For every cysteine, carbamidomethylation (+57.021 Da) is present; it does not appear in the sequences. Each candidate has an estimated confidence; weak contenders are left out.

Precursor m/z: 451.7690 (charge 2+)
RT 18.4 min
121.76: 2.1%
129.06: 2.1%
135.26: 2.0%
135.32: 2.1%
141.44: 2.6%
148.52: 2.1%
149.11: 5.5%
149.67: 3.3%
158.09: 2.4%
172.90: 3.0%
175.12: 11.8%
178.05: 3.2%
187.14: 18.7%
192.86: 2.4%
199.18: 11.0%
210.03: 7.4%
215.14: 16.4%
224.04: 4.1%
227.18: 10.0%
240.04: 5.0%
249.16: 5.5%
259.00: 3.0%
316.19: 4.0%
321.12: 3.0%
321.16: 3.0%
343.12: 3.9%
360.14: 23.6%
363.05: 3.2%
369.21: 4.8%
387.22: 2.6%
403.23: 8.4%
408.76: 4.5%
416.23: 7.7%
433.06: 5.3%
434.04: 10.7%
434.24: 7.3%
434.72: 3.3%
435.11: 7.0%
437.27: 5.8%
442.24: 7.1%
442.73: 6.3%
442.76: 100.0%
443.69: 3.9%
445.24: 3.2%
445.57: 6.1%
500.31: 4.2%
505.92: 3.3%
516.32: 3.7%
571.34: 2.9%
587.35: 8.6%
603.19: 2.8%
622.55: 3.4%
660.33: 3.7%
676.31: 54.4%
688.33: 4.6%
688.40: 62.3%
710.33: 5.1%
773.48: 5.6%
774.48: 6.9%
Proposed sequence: TLTALAQGK (99%)
Molecular formula: C39H71N11O13
Monoisotopic mass: 901.5233 Da
Precursor error: +0.2 ppm
Backbone bonds with an ion: 5 of 8
Protein match: Transcription-repair-coupling factor (mfd, Q99WA0)
Residues: 104-112
Organism: Staphylococcus aureus
Order not fixed by the main ion series: T1-L2, Q7-K9
Annotation:
121.76: 2.1% = ?
129.06: 2.1% = ?
135.26: 2.0% = ?
135.32: 2.1% = ?
141.44: 2.6% = ?
148.52: 2.1% = ?
149.11: 5.5% = ?
149.67: 3.3% = ?
158.09: 2.4% = ?
172.90: 3.0% = ?
175.12: 11.8% = ?
178.05: 3.2% = ?
187.14: 18.7% = a2
192.86: 2.4% = ?
199.18: 11.0% = ?
210.03: 7.4% = ?
215.14: 16.4% = b2
224.04: 4.1% = ?
227.18: 10.0% = ?
240.04: 5.0% = ?
249.16: 5.5% = ?
259.00: 3.0% = ?
316.19: 4.0% = b3
321.12: 3.0% = ?
321.16: 3.0% = ?
343.12: 3.9% = ?
360.14: 23.6% = ?
363.05: 3.2% = ?
369.21: 4.8% = b4-H2O
387.22: 2.6% = b4
403.23: 8.4% = y4
408.76: 4.5% = ?
416.23: 7.7% = ?
433.06: 5.3% = ?
434.04: 10.7% = ?
434.24: 7.3% = ?
434.72: 3.3% = ?
435.11: 7.0% = ?
437.27: 5.8% = ?
442.24: 7.1% = ?
442.73: 6.3% = ?
442.76: 100.0% = p-H2O++
443.69: 3.9% = ?
445.24: 3.2% = ?
445.57: 6.1% = ?
500.31: 4.2% = b5
505.92: 3.3% = ?
516.32: 3.7% = y5
571.34: 2.9% = b6
587.35: 8.6% = y6
603.19: 2.8% = ?
622.55: 3.4% = ?
660.33: 3.7% = ?
676.31: 54.4% = ?
688.33: 4.6% = ?
688.40: 62.3% = y7
710.33: 5.1% = ?
773.48: 5.6% = ?
774.48: 6.9% = ?

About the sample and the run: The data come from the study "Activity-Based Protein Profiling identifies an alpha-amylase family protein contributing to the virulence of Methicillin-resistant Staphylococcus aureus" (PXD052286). The sample was obtained from Staphylococcus aureus. Experimental condition: strain: USA300 JE2; material: cells; medium: tryptic soy agar with 100 mM MgCl2; time: 24 h growth; extract: streptavidin enrichment of probe-labelled proteins. Cleaved with trypsin. Mass spectrometer LTQ Orbitrap, fragmentation CID.